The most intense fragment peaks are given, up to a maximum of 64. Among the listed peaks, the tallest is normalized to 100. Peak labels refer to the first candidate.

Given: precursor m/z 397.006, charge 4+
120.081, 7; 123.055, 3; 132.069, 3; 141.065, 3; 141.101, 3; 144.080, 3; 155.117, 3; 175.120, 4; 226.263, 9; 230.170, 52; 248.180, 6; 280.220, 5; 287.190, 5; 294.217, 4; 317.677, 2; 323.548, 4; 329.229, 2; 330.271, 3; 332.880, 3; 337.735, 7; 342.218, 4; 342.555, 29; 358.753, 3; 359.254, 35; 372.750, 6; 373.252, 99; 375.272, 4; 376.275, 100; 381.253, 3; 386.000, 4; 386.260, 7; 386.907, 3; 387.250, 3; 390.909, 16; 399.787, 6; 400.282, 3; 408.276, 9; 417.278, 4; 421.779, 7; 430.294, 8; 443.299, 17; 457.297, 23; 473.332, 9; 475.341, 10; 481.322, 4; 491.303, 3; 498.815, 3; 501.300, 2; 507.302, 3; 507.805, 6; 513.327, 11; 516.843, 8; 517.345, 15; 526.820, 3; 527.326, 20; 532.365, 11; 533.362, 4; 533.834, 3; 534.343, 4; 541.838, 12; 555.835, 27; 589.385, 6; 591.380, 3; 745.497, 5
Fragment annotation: 123.055 int(T[Dehydrated]G-18), 141.065 int(T[Dehydrated]G), 230.170 tag ion, 294.217 b1^2, 337.735 b2^2, 373.252 b3^2, 376.275 y1, 421.779 b4^2, 457.297 b5^2, 475.341 y2, 498.815 b6^2, 527.326 b7^2, 532.365 y3, 555.835 b8^2, 589.385 y4, 745.497 b3
Proposed peptide: [TMT6plex]-K[TMT6plex]SAPAT[Dehydrated]GGVK[TMT6plex]
Confidence in the match: 0.90
Matched intensity: 55%; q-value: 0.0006; Measured neutral mass: 1583.995 Da; Stretches of unproven order: none

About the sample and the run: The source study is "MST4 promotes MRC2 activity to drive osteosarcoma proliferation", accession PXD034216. The sample was prepared from Homo sapiens. Experimental condition: strain: SaOS-2; material: osteosarcoma cells; tmt mix: MST4 overexpression and empty vector control, three replicates each. Enzyme used for proteolysis: trypsin. The measurements used Orbitrap Fusion as the mass spectrometer and HCD for fragmentation.